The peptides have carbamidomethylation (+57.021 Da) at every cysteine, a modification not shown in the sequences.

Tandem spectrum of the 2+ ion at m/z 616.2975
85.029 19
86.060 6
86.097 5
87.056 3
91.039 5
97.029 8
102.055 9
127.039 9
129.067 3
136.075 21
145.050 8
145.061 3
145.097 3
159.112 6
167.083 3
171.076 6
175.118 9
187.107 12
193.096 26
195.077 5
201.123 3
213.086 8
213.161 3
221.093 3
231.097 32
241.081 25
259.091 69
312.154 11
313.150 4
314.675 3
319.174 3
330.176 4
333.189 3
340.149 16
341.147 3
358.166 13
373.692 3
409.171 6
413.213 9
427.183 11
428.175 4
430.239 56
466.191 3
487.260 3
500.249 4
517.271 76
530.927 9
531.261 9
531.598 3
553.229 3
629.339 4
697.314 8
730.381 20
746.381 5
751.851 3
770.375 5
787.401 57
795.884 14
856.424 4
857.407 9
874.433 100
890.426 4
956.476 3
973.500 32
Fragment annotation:
y1	175.118
y3	333.189
y4	430.239
y5	517.271
y7	730.381
y8	787.401
y9	874.433
y10	973.500
y10++	487.260
b2	259.091
y4-NH3	413.213
y5-NH3	500.249
y8-NH3	770.375
y9-H2O	856.424
y9-NH3	857.407
y10-NH3	956.476
b2-H2O	241.081
b3-H2O	340.149
b4-H2O	427.183
b7-H2O	697.314
a1	102.055
a2	231.097
internal-SG	145.061
internal-VS-CO	159.112
internal-VS	187.107
Imm-N	87.056
Top hit: EEVSGNVSPGTR (99%)
PTMs: none | Monoisotopic mass: 1230.5840 Da | Mass error: -2.9 ppm | Matched intensity: 70% | Backbone bonds with an ion: 8 of 11 | Source protein: Fibrinogen alpha chain (FGA, P02671) | Residues: 414-425 | Precursor neutral mass: 1230.580 Da | Order not shown by the fragments: N6-V7, G10-T11

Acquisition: The specimen is from Homo sapiens. Experimental condition: material: lung tissue; clinical group: adjacent non-malignant lung tissue; method: nanoLC-MS/MS, Q Exactive Plus, data-dependent, label-free. Fragmentation mode: HCD.